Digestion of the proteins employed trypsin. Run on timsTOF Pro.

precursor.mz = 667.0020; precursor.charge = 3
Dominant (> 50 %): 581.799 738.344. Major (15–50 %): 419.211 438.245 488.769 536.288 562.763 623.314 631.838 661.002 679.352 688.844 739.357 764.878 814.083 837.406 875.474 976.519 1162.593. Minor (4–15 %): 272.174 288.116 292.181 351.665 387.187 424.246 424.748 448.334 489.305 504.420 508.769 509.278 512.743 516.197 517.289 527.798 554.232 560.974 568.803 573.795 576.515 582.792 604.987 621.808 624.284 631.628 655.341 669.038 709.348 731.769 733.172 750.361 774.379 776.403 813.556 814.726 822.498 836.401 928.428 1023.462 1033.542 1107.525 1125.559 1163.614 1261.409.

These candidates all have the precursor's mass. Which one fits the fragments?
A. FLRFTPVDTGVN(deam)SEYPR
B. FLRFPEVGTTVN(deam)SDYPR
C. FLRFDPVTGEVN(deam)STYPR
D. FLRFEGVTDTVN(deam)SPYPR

It's C: FLRFDPVTGEVN(deam)STYPR. Number of matched b and y ions: 4 for A, 1 for B, 18 for C and 1 for D.

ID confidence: 99%
Peak assignments:
272.17  y2
387.19  VTGE internal
419.21  y7(2+)
438.25  b7(2+)
488.77  b8(2+)
508.77  b9-NH3(2+)
536.29  y4
562.76  y10(2+)
581.80  b10(2+)
623.31  y5
661.00  prec-H2O(3+)
679.35  b5
688.84  b12(2+)
738.34  y6
774.38  b14-NH3(2+)
776.40  b6
837.41  y7
875.47  b7
976.52  b8
1023.46  y9
1033.54  b9
1162.59  b10